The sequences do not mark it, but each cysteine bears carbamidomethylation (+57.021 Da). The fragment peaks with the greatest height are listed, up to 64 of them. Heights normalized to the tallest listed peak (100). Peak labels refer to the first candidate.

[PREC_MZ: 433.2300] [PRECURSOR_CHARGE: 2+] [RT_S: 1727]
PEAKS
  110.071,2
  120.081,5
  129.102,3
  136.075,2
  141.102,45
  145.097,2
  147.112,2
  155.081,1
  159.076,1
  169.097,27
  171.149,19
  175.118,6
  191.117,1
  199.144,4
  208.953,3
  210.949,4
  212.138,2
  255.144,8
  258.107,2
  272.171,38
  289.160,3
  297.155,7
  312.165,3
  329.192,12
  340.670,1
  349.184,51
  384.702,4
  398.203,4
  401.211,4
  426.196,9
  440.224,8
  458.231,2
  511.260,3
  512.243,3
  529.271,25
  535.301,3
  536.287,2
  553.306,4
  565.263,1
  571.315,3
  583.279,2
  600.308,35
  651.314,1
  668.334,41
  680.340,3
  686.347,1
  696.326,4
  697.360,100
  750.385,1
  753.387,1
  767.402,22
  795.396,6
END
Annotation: a2 141.102; b2 169.097; y1 175.118; y2-NH3 255.144; internal QE 258.107; y2 272.171; internal PAQ 297.155; y6-NH3 2+ 340.670; y6 2+ 349.184; y7 2+ 384.702; y3 401.211; internal PAQE 426.196; y4-H2O 511.260; y4-NH3 512.243; y4 529.271; y5-NH3 583.279; y5 600.308; y6-NH3 680.340; y6 697.360; y7-H2O 750.385
Ranked matches: {"PAPAQEPR": "99%"}
Modifications: none | Elemental formula: C37H60N12O12 | Species: Homo sapiens | Neutral mass: 864.445 Da

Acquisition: The material is from Homo sapiens. The fragments were produced by HCD.